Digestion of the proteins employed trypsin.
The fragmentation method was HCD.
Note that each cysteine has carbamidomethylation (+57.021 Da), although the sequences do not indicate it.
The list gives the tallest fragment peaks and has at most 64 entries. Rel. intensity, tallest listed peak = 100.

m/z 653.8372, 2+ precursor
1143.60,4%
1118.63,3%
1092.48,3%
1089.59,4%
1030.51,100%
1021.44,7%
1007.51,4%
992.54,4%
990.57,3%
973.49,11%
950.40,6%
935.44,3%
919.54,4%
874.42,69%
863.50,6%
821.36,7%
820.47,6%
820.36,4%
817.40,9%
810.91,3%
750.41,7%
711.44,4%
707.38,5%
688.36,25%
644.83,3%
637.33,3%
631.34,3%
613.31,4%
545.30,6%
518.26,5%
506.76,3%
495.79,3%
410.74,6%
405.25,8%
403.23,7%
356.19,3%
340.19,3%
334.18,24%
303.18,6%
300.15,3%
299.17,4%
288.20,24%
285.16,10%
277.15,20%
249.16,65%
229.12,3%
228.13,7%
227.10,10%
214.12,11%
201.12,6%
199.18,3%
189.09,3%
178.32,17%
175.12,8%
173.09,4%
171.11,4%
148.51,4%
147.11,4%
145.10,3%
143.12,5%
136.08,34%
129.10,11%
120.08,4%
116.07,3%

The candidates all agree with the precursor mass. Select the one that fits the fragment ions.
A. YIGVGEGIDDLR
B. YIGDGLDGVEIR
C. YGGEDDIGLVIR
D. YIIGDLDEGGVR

Answer: A

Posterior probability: 99%
Identified fragments: 136.08 is imm Y | 143.12 is int IG-28 | 171.11 is int IG | 175.12 is y1 | 201.12 is int ID-28 | 214.12 is int GVG | 229.12 is int ID | 249.16 is a2 | 277.15 is b2 | 288.20 is y2 | 300.15 is int EGI | 334.18 is b3 | 403.23 is y3 | 506.76 is y10-18^2 | 518.26 is y4 | 631.34 is y5 | 644.83 is precursor-18^2 | 688.36 is y6 | 817.40 is y7 | 874.42 is y8 | 973.49 is y9 | 1030.51 is y10 | 1143.60 is y11